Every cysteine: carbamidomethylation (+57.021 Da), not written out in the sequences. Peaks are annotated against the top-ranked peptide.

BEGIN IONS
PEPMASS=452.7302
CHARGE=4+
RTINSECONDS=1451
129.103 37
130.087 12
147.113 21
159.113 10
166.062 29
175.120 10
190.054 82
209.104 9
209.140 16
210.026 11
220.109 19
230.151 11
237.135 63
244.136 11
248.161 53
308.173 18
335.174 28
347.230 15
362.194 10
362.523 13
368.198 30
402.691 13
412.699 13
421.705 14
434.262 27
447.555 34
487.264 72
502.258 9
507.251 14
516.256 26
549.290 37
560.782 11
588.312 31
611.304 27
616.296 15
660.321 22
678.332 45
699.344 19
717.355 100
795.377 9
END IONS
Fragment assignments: {"y(1)": 147.113, "y(2)": 248.161, "y(3)": 347.230, "y(4)": 434.262, "y(5)": 549.290, "y(6)": 678.332, "b(2)": 237.135, "b(3)": 308.173, "b(10) 2+": 516.256, "y(1)-H2O": 129.103, "y(1)-NH3": 130.087, "y(2)-H2O": 230.151, "y(6)-H2O": 660.321, "b(10)-H2O 2+": 507.251, "a(2)": 209.140}
Rank 1: VHAAADKHNSVEDSVTK
Posterior probability: 99%
Could also be: nothing close
Modified residues: none
Chemical formula: C75H122N24O28
Precursor mass error: +3.1 ppm
Share of listed intensity explained: 40%
Bonds covered: 9 of 16
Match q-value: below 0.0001
Source protein: Cyclin-T1 (CCNT1, O60563)
Location: 486-502
Organism: Homo sapiens
Observed mass: 1806.892 Da

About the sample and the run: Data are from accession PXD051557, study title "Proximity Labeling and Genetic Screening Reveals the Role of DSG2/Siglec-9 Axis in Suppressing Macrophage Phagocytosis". Organism: Homo sapiens. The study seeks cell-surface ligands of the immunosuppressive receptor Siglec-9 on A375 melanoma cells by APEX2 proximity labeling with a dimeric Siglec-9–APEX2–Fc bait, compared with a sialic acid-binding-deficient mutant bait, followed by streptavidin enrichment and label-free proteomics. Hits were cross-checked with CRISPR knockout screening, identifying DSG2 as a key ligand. Conditions of this sample: strain: A375 melanoma cell line; material: cells; extract: streptavidin enrichment of biotinylated proteins. Protease: trypsin. Instrument: Q Exactive (fragmentation by HCD).